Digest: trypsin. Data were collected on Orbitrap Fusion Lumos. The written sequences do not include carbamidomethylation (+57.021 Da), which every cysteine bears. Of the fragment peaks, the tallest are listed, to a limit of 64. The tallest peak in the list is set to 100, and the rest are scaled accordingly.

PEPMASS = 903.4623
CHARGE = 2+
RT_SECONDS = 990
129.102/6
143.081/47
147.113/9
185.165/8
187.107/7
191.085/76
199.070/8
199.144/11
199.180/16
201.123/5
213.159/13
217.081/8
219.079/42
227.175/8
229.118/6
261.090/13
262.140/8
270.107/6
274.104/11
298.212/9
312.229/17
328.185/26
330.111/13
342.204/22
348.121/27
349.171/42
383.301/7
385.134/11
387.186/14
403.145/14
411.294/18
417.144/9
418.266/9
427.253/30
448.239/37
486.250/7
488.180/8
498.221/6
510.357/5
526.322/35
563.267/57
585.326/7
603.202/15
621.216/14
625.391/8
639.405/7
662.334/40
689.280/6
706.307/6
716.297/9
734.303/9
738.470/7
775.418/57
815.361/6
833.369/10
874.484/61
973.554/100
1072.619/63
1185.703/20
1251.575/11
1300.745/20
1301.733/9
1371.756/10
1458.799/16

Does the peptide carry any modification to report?
Modifications to report: none.

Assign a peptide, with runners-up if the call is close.
SMESADLVVVLVDVSDK - firm

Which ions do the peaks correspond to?
* 129.102 = y1-H2O
* 147.113 = y1
* 185.165 = int(LV-CO)
* 187.107 = int(VS)
* 191.085 = a2
* 199.070 = int(ES-H2O)
* 199.144 = int(VV)
* 201.123 = int(DL-CO)
* 213.159 = int(LV)
* 217.081 = int(ES)
* 219.079 = b2
* 229.118 = int(DL)
* 261.090 = int(ME)
* 262.140 = y2
* 274.104 = int(SAD)
* 298.212 = int(VVV)
* 312.229 = int(LVV)
* 328.185 = int(DLV)
* 330.111 = b3-H2O
* 348.121 = b3
* 349.171 = y3
* 387.186 = int(SADL)
* 403.145 = int(ESAD)
* 411.294 = int(LVVV)
* 417.144 = b4-H2O
* 427.253 = int(DLVV)
* 448.239 = y4
* 488.180 = b5-H2O
* 563.267 = y5
* 603.202 = b6-H2O
* 621.216 = b6
* 662.334 = y6
* 706.307 = a7
* 716.297 = b7-H2O
* 734.303 = b7
* 775.418 = y7
* 815.361 = b8-H2O
* 833.369 = b8
* 874.484 = y8
* 973.554 = y9
* 1072.619 = y10
* 1185.703 = y11
* 1458.799 = y14